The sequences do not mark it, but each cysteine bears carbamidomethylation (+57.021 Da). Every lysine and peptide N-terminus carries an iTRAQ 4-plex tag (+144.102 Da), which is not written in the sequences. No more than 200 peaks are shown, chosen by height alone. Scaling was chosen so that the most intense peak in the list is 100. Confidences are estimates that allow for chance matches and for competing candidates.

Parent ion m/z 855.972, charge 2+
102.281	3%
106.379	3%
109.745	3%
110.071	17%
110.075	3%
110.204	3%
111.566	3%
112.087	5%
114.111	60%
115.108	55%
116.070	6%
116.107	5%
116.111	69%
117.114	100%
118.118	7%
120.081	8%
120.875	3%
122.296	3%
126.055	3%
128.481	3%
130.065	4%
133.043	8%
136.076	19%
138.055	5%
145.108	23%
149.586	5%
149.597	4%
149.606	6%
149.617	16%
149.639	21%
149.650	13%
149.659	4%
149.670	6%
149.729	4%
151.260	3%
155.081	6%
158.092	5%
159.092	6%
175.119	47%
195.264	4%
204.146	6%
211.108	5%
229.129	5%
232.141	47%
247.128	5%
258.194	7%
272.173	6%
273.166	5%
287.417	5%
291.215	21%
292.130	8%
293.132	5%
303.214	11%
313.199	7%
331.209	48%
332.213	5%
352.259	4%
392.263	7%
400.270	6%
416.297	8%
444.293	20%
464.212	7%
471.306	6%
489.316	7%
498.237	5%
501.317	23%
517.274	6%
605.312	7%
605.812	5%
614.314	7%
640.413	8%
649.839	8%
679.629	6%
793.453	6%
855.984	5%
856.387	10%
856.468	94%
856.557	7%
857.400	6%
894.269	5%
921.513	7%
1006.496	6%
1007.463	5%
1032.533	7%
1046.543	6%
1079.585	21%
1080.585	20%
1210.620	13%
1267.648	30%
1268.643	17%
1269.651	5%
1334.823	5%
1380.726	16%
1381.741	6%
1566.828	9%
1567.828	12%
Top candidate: SVIGMGTGAGAYILTR (prob. 0.99)
Formula: C72[13C]3H127N20[15N]O22S | Intensity explained: 59% | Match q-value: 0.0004 | Source protein: Protein NDRG1 (Ndrg1, Q62433) | Position in protein: 133-148 | Taxon: Mus musculus | Neutral mass: 1709.929 Da
What each peak is:
- imm(R-NH3), 112.087
- reporter ion, 114.111
- reporter ion, 115.108
- reporter ion, 116.107
- reporter ion, 116.111
- reporter ion, 117.114
- reporter ion 13C, 118.118
- imm(Y), 136.076
- intact tag, 145.108
- y1-NH3, 158.092
- y1, 175.119
- a1, 204.146
- b1, 232.141
- int GAY, 292.130
- a2, 303.214
- b2-H2O, 313.199
- b2, 331.209
- b2 13C, 332.213
- a3, 416.297
- b3, 444.293
- b4, 501.317
- y7, 793.453
- y9, 921.513
- b11, 1046.543
- y11, 1079.585
- y11 13C, 1080.585
- y12, 1210.620
- y13, 1267.648
- y13 13C, 1268.643
- y13 13C2, 1269.651
- y14, 1380.726
- y14 13C, 1381.741

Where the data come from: Sample: Mus musculus. Experimental condition: material: sperm; itraq mix: Cmtm4 knockout and wild type. Proteins were cut into peptides with trypsin. The mass spectrometer used for acquisition was Q Exactive.